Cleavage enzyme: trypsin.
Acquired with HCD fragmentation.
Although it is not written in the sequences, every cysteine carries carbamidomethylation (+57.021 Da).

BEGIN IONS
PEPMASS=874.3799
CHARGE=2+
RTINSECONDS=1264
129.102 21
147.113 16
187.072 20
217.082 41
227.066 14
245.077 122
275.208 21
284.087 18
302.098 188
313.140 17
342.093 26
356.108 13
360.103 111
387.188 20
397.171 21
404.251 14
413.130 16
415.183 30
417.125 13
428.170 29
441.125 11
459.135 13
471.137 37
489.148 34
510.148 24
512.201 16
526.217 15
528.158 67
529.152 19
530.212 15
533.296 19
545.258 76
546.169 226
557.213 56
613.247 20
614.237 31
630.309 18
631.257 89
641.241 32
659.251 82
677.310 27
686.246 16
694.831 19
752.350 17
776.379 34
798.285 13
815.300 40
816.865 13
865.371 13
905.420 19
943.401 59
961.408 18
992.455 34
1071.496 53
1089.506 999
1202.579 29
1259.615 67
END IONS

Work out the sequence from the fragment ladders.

The precursor appears at m/z 874.3799 with charge 2+; its neutral mass is 1746.745 Da.

Start at 19.018 (water plus a proton) and follow the y series from the C-terminus:
y1 147.113: +128.095 = K
y2 275.208: +128.095 = K
y3 404.251: +129.043 = E
y4 533.296: +129.045 = E
y6 776.379: +243.083 = possibly D + Q, or E + N, or G + W
y7 905.420: +129.041 = E
y8 992.455: +87.035 = S
y9 1089.506: +97.051 = P
y11 1259.615: +170.109 = possibly A + V, or G + L/I
Intact peptide (MH+) less the final y ion: 488.14 = residues left unassigned

b series, N-terminal residue first, counted from a proton (1.007):
b2 245.077: +244.070 = possibly D + E, or M(+15.99) + P
b3 360.103: +115.026 = D
b4 489.148: +129.045 = E
b5 546.169: +57.021 = G
b6 659.251: +113.082 = L/I

So far the sequence reads [244.070 Da]DEGLPSE[243.083 Da]EEKK, with masses in place of the unread parts. Mass does not tell L from I, so L stands for either.

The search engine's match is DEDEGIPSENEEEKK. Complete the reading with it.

DE accounts for the 244.070 gap (calc. 244.070).
NE accounts for the 243.083 gap (calc. 243.086).
Whole peptide: calculated 1746.743 Da, measured 1746.745.

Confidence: almost certain
Peak identities: 129.102 -> y1-H2O, 147.113 -> y1, 187.072 -> internal EG, 217.082 -> a2, 227.066 -> b2-H2O, 245.077 -> b2, 275.208 -> y2, 284.087 -> internal DEG-H2O, 302.098 -> internal DEG, 342.093 -> b3-H2O, 360.103 -> b3, 387.188 -> internal EEK, 404.251 -> y3, 415.183 -> internal DEGI, 471.137 -> b4-H2O, 489.148 -> b4, 528.158 -> b5-H2O, 533.296 -> y4, 545.258 -> y9++, 546.169 -> b5, 630.309 -> y11++, 631.257 -> a6, 641.241 -> b6-H2O, 659.251 -> b6, 694.831 -> y12++, 752.350 -> y13++, 776.379 -> y6, 816.865 -> y14++, 865.371 -> p-H2O++, 905.420 -> y7, 992.455 -> y8, 1071.496 -> y9-H2O, 1089.506 -> y9, 1259.615 -> y11